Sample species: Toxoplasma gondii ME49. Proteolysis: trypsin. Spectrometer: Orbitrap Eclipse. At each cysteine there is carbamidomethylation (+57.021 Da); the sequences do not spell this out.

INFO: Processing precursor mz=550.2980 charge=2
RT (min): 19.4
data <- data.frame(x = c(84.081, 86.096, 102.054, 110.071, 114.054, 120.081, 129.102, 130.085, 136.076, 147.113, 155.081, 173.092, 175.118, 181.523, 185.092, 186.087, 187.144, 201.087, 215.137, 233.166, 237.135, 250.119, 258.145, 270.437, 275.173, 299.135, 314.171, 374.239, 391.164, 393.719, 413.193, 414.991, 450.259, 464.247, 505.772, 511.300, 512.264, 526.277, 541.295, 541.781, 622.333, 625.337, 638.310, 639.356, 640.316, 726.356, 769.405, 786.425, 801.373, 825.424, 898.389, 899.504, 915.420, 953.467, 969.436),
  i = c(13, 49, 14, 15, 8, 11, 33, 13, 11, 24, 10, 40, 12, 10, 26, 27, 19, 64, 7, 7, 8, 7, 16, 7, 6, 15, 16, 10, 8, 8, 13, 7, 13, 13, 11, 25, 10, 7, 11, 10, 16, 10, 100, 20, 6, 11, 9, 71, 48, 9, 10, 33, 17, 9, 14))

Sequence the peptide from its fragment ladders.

Precursor m/z = 550.2980, charge = 2+, neutral mass = 1098.581 Da.

y ladder (C-terminus first), start = water + proton (19.018):
y1 147.113: +128.095 = K
y2 275.173: +128.060 = Q
y3 374.239: +99.066 = V
y4 511.300: +137.061 = H
y5 639.356: +128.056 = Q
y6 786.425: +147.069 = F
y7 899.504: +113.079 = L/I
From the final y ion to the full peptide (MH+): 200.08 = perhaps A + E (order unknown)

The b series goes from the N-terminus, and its starting value is a proton (1.007):
b2 201.087: +200.080 = perhaps A + E (order unknown)
b3 314.171: +113.084 = L/I
b ion 726.356: +412.185 = a stretch that the mass alone does not identify
b ion 825.424: +99.068 = V
Last b ion to MH+ minus water: 256.15 = perhaps K + Q (order unknown)

What the steps support is [gap 200.080]LFQHVQK; they leave the rest open. I and L are not distinguished.

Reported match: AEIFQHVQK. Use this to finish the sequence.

200.080 Da is AE, whose residues add up to 200.080.
The peptide's calculated mass is 1098.582 Da.

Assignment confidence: high
Assignments:
ion	m/z
y6+	786.425
b2+	201.087
Imm-L/I	86.096
a2+	173.092
y7+	899.504
y1-H2O+	129.102
y4+	511.300
y1+	147.113
y5+	639.356
y5-NH3+	622.333
y2-NH3+	258.145
b3+	314.171
Imm-H	110.071
Imm-E	102.054
y7++	450.259
Imm-K-NH3	84.081
y1-NH3+	130.085
int. FQH	413.193
y8-H2O++	505.772
precursor-H2O++	541.295
b6+	726.356
Imm-F	120.081
int. FQHV	512.264
y3+	374.239
precursor-NH3++	541.781
y6-NH3+	769.405
b7+	825.424
y6++	393.719
int. HV	237.135
int. IFQH	526.277
y2+	275.173